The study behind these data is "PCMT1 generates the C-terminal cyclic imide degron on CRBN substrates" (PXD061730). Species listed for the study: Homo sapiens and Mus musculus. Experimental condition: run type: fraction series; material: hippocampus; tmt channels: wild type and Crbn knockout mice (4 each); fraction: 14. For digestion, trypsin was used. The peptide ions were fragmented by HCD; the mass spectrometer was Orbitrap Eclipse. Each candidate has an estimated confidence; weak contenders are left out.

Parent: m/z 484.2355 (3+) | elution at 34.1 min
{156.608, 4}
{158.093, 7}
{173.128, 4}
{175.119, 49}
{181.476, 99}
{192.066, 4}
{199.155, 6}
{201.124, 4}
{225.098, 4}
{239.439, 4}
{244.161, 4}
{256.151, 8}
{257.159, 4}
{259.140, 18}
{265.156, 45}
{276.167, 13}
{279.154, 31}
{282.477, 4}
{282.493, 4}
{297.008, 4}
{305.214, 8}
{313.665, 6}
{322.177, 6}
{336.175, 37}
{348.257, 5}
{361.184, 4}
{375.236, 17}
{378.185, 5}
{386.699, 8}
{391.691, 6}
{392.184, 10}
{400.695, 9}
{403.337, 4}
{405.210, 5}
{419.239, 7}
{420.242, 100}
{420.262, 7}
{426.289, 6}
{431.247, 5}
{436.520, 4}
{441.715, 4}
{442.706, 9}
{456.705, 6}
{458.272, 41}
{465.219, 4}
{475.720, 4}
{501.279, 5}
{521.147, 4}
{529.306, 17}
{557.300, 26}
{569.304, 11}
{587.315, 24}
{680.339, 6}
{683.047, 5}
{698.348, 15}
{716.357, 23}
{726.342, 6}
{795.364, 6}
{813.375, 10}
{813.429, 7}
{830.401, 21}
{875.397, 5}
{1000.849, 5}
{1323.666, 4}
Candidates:
1. (+304.21)-DHNEEM(+15.99)VTR (0.99)
PTMs: a TMTpro tag on the N-terminus and oxidation on M6 | Chemical formula: C52[13C]7H96N16[15N]2O22S | Error: +0.3 ppm | Matched intensity: 56% | Backbone bonds with an ion: 8 of 8 | Measured neutral mass: 1449.685 Da | Order not fixed by the main ion series: none
Peaks accounted for:
158.093 y1-NH3
173.128 internal VT-CO
175.119 y1
201.124 internal VT
259.140 y2-NH3
276.167 y2
279.154 b2++
305.214 whole tag
336.175 b3++
375.236 y3
391.691 b4-H2O++
392.184 b4-NH3++
400.695 b4++
420.242 b1
456.705 b5-NH3++
458.272 y4-CH4SO
465.219 b5++
529.306 a2
557.300 b2
587.315 y5-CH4SO
716.357 y6-CH4SO
830.401 y7-CH4SO